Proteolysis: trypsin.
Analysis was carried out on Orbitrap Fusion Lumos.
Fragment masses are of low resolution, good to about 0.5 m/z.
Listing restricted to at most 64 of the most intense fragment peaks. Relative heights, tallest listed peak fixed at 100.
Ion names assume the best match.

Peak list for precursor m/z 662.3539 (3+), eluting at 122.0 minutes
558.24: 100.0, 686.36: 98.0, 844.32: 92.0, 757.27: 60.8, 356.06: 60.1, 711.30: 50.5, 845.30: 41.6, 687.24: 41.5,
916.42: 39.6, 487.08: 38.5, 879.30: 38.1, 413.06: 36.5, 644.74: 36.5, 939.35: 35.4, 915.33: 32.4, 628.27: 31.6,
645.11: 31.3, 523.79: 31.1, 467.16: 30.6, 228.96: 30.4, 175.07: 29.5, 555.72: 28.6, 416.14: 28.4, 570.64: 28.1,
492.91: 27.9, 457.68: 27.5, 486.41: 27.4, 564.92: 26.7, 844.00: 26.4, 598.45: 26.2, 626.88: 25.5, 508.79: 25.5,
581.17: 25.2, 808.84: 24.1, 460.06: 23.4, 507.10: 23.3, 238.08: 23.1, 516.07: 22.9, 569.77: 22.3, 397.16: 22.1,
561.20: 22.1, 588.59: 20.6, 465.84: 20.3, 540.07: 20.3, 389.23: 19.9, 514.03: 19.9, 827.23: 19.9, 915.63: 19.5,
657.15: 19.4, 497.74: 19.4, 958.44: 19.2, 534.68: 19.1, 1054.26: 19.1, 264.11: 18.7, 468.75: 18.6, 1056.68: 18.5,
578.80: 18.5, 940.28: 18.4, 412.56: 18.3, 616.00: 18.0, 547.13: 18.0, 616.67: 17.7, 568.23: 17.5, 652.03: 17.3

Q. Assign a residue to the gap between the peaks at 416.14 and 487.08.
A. Spacing 70.94 -> alanine (A), residue mass 71.04.

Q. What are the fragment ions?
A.
175.07 y1+ +R
416.14 y3+ +LQ
487.08 y4+ +A
558.24 y5+ +A
686.36 y6+ +Q
757.27 y7+ +A
844.32 y8+ +S
915.33 y9+ +A
879.30 y17++
228.96 b2+ +ID
397.16 b4+ +PA
657.15 b6+ +PY
687.24 y6+ isotope
845.30 y8+ isotope

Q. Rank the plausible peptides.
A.
* IDPAPYQATLASAQAALQR (0.99)

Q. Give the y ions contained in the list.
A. y1, y3, y4, y5, y6, y7, y8, y9 and y17.

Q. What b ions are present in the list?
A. b2, b4 and b6.

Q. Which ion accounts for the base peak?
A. The ion at m/z 558.24 is y5+, corresponding to the last 5 residues (AALQR), charge 1+.

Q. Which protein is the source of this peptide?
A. Acriflavin resistance protein A (H16_A3729, Q0K5D6), residues 97 to 115.